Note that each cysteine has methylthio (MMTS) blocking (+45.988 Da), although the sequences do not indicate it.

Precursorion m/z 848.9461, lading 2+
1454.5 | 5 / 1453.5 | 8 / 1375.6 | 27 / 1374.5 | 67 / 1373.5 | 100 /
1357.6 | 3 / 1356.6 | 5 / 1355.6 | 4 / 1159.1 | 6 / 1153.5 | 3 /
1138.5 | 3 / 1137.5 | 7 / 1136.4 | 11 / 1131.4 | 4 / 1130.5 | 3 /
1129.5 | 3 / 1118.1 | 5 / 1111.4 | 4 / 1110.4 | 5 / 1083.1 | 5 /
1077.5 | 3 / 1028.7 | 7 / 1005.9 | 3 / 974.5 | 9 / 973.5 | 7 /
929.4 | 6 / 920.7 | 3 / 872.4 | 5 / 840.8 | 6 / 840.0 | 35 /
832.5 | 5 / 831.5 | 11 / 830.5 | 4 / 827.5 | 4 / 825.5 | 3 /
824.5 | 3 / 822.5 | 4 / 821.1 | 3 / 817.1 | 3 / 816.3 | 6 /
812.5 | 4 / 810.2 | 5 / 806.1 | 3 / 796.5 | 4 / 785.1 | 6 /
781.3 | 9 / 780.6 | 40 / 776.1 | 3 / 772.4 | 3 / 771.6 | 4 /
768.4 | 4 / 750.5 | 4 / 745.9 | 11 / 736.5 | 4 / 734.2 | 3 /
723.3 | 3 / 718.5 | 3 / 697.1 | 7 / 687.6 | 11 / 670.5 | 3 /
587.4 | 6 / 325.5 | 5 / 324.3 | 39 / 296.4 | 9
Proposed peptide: HWPFTVINDNTKPK, probability 99%
Modified residues: none
Error: +2.6 ppm
Backbone bonds with an ion: 7 of 13
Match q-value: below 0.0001
Protein: Heat shock 70 kDa protein cognate 4 (hsp70, Q45XA6)
Protein positions: 89-102
Protein's organism: Bemisia tabaci
Observed mass: 1695.878 Da
Stretches of unproven order: P3-F4, N8-D9, N10-K14
Fragment annotation: 587.4 [y5] | 816.3 [y7 +ND] | 929.4 [y8 +I] | 1028.7 [y9 +V] | 1129.5 [y10 +T] | 1373.5 [y12 +PF] | 687.6 [y12 2+] | 780.6 [y13 2+ +W] | 324.3 [b2 +HW] | 768.4 [b6] | 1110.4 [b9 +IND] | 1355.6 [y12-H2O] | 1356.6 [y12-NH3] | 750.5 [b6-H2O] | 296.4 [a2] | 840.0 [precursor-H2O 2+] | 817.1 [y7 M+1] | 1111.4 [b9 M+1] | 1357.6 [y12-NH3 M+1] | 1374.5 [y12 M+1]

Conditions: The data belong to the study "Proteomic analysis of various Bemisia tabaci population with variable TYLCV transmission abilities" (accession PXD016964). The sample was prepared from Bemisia tabaci. Proteins were cut into peptides with trypsin. These spectra were measured on LTQ Orbitrap Velos. Fragment masses are of low resolution, good to about 0.5 m/z.